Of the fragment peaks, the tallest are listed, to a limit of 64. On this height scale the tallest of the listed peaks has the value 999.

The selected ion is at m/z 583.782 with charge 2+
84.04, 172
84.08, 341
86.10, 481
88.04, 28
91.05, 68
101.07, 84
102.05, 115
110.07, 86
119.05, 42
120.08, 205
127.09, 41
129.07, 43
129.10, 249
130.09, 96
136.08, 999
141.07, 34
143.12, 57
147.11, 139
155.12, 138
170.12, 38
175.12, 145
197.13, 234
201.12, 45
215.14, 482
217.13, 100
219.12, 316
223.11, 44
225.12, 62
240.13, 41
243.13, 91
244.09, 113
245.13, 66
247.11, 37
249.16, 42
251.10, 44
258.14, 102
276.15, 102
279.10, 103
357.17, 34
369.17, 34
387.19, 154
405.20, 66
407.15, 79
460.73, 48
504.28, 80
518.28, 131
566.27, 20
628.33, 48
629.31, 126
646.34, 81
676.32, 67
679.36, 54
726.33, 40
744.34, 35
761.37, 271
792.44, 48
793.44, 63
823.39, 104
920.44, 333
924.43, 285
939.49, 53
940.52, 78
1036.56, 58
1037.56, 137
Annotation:
147.11 → y1 +K
276.15 → y2 +E
405.20 → y3 +E
518.28 → y4 +L
646.34 → y5 +Q
761.37 → y6 +D
924.43 → y7 +Y
243.13 → b2 +EL
129.10 → y1-H2O
130.09 → y1-NH3
258.14 → y2-H2O
387.19 → y3-H2O
628.33 → y5-H2O
629.31 → y5-NH3
744.34 → y6-NH3
225.12 → b2-H2O
102.05 → a1
215.14 → a2
244.09 → DQ internal
251.10 → YD-CO internal
279.10 → YD internal
357.17 → DQL internal
407.15 → YDQ internal
84.04 → E-H2O immonium
84.08 → K-NH3 immonium
86.10 → L/I immonium
88.04 → D immonium
101.07 → Q immonium
136.08 → Y immonium
Possible peptides:
- ELYDQLEEK: secure, 99%
Matched intensity: 63%
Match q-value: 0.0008
Organism: Mytilus edulis
Neutral mass: 1165.549 Da
Order not shown by the fragments: E1-L2

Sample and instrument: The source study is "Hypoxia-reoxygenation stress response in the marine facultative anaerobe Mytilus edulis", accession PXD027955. The sample under study is from Mytilus edulis. Experimental condition: material: digestive gland mitochondria; extract: phosphoprotein enrichment; treatment: normoxic control. The proteins underwent trypsin digestion. Spectrometer: Q Exactive.